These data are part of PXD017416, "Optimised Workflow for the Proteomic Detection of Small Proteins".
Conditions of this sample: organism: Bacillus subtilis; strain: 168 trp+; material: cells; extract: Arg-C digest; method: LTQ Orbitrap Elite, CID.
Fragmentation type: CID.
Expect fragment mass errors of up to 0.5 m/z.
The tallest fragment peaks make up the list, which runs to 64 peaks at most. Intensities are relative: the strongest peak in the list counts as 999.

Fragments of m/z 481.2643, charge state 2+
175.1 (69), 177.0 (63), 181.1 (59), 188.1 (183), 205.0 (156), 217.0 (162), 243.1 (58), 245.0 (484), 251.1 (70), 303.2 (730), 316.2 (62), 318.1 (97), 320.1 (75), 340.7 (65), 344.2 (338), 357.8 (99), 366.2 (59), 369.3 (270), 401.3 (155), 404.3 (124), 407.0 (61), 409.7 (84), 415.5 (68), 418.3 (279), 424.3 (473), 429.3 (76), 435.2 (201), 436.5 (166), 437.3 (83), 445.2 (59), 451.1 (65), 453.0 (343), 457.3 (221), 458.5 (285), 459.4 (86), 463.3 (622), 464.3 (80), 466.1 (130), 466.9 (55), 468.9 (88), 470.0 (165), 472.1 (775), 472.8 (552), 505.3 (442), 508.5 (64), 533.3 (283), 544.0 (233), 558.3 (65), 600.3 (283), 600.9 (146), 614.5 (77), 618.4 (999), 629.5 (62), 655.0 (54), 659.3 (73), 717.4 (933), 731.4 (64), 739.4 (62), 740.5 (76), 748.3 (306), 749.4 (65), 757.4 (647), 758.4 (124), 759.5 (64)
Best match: DEVITSLGK
Certainty: 99%
PTMs: none
Formula: C41H72N10O16
Error: +1.3 ppm
Explained intensity: 34%
Bond coverage: 4 of 8
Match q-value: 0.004
Precursor neutral mass: 960.514 Da
Specificity: one end was not made by the enzyme
Order taken from the database: D1-E2, S6-K9
Fragment assignments: y4 404.3; y5 505.3; y6 618.4; y7 717.4; b2 245.0; b3 344.2; b4 457.3; b5 558.3; b7-H2O 740.5; a3 316.2; a4 429.3; parent-H2O++ 472.1